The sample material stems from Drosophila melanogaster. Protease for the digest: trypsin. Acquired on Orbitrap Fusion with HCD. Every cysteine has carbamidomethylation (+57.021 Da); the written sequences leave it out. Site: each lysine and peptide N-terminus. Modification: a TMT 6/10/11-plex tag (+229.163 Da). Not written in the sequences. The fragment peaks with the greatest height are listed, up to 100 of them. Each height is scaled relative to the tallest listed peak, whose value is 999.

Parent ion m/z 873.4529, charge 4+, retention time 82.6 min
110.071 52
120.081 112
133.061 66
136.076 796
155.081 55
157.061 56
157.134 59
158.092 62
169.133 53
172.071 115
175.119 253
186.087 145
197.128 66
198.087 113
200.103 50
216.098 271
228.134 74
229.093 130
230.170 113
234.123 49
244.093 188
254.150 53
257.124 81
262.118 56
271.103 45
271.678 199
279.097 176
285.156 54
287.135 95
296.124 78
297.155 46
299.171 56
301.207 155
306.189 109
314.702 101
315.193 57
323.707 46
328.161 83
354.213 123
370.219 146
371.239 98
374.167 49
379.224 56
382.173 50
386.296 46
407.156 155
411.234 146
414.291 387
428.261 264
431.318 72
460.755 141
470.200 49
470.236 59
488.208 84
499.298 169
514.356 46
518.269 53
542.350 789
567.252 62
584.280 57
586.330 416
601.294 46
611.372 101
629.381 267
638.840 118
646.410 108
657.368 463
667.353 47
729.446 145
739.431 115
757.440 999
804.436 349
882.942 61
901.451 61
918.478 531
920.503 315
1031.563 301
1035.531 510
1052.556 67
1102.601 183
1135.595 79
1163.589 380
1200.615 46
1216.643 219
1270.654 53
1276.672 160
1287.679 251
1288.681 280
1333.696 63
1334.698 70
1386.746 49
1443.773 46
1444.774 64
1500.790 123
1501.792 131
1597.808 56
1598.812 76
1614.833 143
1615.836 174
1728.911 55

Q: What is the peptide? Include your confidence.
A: AIQSQYDQLGGSSQAINGGVANALNFASAGPVR 99%

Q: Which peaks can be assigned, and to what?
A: immonium F 120.081 | immonium Y 136.076 | int(GP) 155.081 | y1-NH3 158.092 | int(PV-CO) 169.133 | int(NG) 172.071 | y1 175.119 | int(AN) 186.087 | int(PV) 197.128 | int(QS-H2O) 198.087 | int(QA) 200.103 | int(QS) 216.098 | int(IN) 228.134 | int(NGG) 229.093 | whole tag 230.170 | int(NF-CO) 234.123 | int(DQ) 244.093 | int(GPV) 254.150 | int(ANA) 257.124 | int(NF) 262.118 | int(YD) 279.097 | y6-NH3++ 285.156 | int(SQA) 287.135 | int(QLG) 299.171 | b1 301.207 | int(NGGV) 328.161 | y3-NH3 354.213 | y3 371.239 | int(SSQA) 374.167 | a2 386.296 | int(QYD) 407.156 | y4-NH3 411.234 | b2 414.291 | y4 428.261 | y5 499.298 | a3 514.356 | b3 542.350 | y6 586.330 | b4-H2O 611.372 | b4 629.381 | y7 657.368 | a5 729.446 | b5-H2O 739.431 | b5 757.440 | y8 804.436 | y9-NH3 901.451 | y9 918.478 | b6 920.503 | y10 1031.563 | b7 1035.531 | y11 1102.601 | a8 1135.595 | b8 1163.589 | y12 1216.643 | y13-NH3 1270.654 | b9 1276.672 | y13 1287.679 | y13 M+1 1288.681 | b10 1333.696 | b10 M+1 1334.698 | y14 1386.746 | y15 1443.773 | y15 M+1 1444.774 | y16 1500.790 | y16 M+1 1501.792 | y17-NH3 1597.808 | y17-NH3 M+1 1598.812 | y17 1614.833 | y17 M+1 1615.836